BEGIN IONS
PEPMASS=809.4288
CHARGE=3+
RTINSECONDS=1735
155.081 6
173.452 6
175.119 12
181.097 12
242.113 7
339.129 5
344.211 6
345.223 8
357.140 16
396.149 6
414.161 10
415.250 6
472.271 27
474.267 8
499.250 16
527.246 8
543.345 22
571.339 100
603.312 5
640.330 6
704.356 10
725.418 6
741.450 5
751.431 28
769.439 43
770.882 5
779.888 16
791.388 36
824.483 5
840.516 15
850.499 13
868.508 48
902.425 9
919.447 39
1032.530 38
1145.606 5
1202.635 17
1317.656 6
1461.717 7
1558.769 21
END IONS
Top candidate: (tmt)-NAGVPTVPGSDGLLQSTEEAVR
Estimated confidence: firm
Modified residues: a TMT 6/10/11-plex tag on the N-terminus; Chemical formula: C100[13C]4H173N28[15N]O37; Error: -0.2 ppm; Share of listed intensity explained: 90%; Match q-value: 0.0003; Neutral mass: 2425.265 Da; Stretches of unproven order: P5-T6, G9-S10, A20-V21
Peak annotations: {"internal PG": 155.081, "y1": 175.119, "internal PGS": 242.113, "b1": 344.211, "y3": 345.223, "internal PGSD": 357.140, "internal PGSDG": 414.161, "b2": 415.250, "b3": 472.271, "y4": 474.267, "internal PGSDGL": 527.246, "a4": 543.345, "b4": 571.339, "y5": 603.312, "y6": 704.356, "b6-H2O": 751.431, "b6": 769.439, "y15-H2O++": 770.882, "y15++": 779.888, "y7": 791.388, "a7": 840.516, "b7-H2O": 850.499, "b7": 868.508, "y8-NH3": 902.425, "y8": 919.447, "y9": 1032.530, "y10": 1145.606, "y11": 1202.635, "y12": 1317.656, "y14": 1461.717, "y15": 1558.769}

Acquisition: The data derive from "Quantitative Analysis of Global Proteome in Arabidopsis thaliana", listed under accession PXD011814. Source organism: Arabidopsis thaliana. The protein sample was treated with trypsin for digestion. Data were collected with HCD fragmentation on Q Exactive.